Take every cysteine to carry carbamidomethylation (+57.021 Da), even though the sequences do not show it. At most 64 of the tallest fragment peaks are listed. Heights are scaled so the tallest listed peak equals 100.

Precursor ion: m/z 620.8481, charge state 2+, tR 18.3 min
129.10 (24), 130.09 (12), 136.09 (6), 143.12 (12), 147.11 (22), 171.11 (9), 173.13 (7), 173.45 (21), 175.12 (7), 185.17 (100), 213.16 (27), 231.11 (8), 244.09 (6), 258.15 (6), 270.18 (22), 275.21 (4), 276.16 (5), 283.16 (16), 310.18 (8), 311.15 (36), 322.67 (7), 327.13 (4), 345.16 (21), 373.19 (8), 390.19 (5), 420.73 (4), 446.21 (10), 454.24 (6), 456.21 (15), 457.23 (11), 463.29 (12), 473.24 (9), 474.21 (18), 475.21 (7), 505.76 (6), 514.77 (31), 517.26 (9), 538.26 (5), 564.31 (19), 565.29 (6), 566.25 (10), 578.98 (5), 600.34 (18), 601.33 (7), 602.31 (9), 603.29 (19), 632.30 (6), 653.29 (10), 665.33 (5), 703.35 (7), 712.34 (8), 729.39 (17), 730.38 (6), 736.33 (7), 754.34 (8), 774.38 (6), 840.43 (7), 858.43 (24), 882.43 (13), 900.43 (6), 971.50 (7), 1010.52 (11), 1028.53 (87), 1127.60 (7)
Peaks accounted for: 147.11 -> y1 +K, 275.21 -> y2 +K, 463.29 -> y4 +ST, 600.34 -> y5 +H, 729.39 -> y6 +E, 858.43 -> y7 +E, 971.50 -> y8 +L, 1028.53 -> y9 +G, 514.77 -> y9(2+), 1127.60 -> y10 +V, 564.31 -> y10(2+), 213.16 -> b2 +LV, 270.18 -> b3 +G, 129.10 -> y1-H2O, 130.09 -> y1-NH3, 840.43 -> y7-H2O, 1010.52 -> y9-H2O, 505.76 -> y9-H2O(2+), 185.17 -> a2, 143.12 -> int. GL-CO, 171.11 -> int. GL, 454.24 -> int. HSTK
Matches: {"LVGLEEHSTKK": 0.99}
Chemical formula: C54H93N15O18
Calculated mass: 1239.6823 Da
Explained intensity: 55%
Protein: Spermidine/putrescine import ATP-binding protein PotA (potA, Q8RI39)
Residues: 122-132
Precursor neutral mass: 1239.682 Da

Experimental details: The material is from Fusobacterium nucleatum subsp. nucleatum ATCC 23726. The sample: strain: ATCC 23726. Proteolysis: trypsin. Spectra from Orbitrap Fusion, fragmentation method HCD.